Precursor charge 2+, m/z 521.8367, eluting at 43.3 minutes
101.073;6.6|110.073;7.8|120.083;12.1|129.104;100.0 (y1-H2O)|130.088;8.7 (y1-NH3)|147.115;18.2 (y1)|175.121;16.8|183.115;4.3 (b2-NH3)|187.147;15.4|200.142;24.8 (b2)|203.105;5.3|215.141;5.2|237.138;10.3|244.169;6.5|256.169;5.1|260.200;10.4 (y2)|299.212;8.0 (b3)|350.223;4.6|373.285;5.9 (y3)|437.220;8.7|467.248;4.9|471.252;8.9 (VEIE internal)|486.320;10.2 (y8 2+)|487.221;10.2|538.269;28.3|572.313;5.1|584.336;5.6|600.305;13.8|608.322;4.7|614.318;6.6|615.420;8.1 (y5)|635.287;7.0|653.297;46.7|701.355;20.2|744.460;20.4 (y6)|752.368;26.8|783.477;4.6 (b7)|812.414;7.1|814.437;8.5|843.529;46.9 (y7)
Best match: AKVEIEILK
Estimated confidence: very strong, 99%
Alternatives: none
Modifications: none | Monoisotopic mass: 1041.6434 Da | Error: +14.8 ppm | Share of listed intensity explained: 48% | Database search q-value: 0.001 | Source protein: DNA gyrase subunit A (gyrA, A0AAW9K1X2) | Protein positions: 245-253 | Organism: Carnobacterium maltaromaticum | Precursor neutral mass: 1041.659 Da | Order taken from the database: I5-E6
Probably co-isolated: TIKNDEIVDTFDR, 3+, precursor 522.61. Ions: 175.121 -> y1, 215.141 -> b2, 437.220 -> y3, 538.269 -> y4, 572.313 -> b5, 653.297 -> y5, 701.355 -> b6, 752.368 -> y6, 814.437 -> b7

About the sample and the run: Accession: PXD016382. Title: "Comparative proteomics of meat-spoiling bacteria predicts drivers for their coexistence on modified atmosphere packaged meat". Conditions of this sample: material: bacterial cells; medium: meat simulation medium; time: exponential growth phase. The digesting enzyme was trypsin. Acquired on Q Exactive HF-X with HCD.